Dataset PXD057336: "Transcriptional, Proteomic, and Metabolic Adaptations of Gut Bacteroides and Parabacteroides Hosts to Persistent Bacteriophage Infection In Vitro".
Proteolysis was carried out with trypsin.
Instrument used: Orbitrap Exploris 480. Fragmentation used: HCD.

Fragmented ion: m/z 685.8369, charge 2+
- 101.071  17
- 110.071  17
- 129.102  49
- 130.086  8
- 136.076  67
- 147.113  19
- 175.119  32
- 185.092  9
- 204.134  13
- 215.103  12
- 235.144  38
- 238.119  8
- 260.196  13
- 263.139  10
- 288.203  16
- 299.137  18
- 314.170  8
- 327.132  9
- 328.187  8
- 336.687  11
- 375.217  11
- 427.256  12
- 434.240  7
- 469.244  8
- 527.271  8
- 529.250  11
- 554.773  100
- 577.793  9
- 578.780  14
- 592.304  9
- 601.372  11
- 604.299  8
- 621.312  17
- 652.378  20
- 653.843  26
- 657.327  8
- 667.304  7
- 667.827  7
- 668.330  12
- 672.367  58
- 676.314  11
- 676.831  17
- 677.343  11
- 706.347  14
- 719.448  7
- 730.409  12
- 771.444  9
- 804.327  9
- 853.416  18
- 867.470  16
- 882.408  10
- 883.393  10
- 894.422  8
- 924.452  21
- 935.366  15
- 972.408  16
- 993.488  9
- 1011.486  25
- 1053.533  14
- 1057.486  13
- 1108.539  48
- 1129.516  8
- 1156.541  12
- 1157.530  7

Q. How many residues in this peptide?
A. 12 amino acid residues.

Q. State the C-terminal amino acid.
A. Arginine, written R.

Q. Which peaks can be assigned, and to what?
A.
| m/z | ion |
|---|---|
| 175.119 | y1+ |
| 592.304 | y5+ |
| 706.347 | y6+ |
| 853.416 | y7+ |
| 924.452 | y8+ |
| 1011.486 | y9+ |
| 1108.539 | y10+ |
| 554.773 | y10++ |
| 263.139 | b2+ |
| 235.144 | a2+ |
| 676.831 | precursor-H2O++ |
| 101.071 | imm. Q |
| 136.076 | imm. Y |

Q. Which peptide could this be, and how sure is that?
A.
- YVPSAFNSQTTR - 99%

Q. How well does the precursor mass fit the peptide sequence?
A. theoretical_mz=685.8386; error=-2.5 ppm.

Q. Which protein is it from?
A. Nitroreductase family protein (EAJ06_21665, A0A4Q5H3E4, Bacteroides intestinalis), residues 41 to 52 (not unique: other genes encoding it, 4).